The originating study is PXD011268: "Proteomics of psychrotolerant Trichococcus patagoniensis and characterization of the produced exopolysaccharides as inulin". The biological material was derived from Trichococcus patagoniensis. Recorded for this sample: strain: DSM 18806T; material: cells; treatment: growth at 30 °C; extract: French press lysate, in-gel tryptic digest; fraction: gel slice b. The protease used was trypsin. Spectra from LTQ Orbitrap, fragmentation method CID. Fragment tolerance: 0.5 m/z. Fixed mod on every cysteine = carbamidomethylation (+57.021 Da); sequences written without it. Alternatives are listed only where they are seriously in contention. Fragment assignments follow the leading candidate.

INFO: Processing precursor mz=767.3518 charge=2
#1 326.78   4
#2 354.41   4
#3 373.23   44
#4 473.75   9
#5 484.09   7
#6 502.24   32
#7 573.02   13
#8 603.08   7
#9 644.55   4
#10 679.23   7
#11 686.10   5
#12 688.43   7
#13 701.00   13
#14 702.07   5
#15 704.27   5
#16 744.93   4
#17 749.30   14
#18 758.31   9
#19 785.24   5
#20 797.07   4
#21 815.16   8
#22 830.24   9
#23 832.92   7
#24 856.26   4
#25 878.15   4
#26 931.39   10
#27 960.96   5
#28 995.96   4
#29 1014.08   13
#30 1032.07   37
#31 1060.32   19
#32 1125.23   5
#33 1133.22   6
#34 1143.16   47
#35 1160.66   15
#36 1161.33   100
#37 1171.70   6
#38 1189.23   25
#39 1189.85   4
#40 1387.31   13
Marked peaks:
mz,ion
373.23,y3
502.24,y4
573.02,y5
701.00,y6
830.24,y7
931.39,y8
1060.32,y9
1189.23,y10
644.55,y11++
688.43,y12++
473.75,b5
603.08,b6
704.27,b7
832.92,b8
960.96,b9
1032.07,b10
1161.33,b11
1387.31,b13
484.09,y4-H2O
679.23,y12-H2O++
326.78,b4-H2O
686.10,b7-H2O
815.16,b8-H2O
1014.08,b10-H2O
1143.16,b11-H2O
1133.22,a11
758.31,precursor-H2O++
702.07,y6 iso1
Candidate: SASVEETEQAEPEK
Match probability: 99%
Theoretical neutral mass: 1532.6842 Da; Backbone bonds with an ion: 11 of 13; Protein's organism: Trichococcus patagoniensis; Observed mass: 1532.689 Da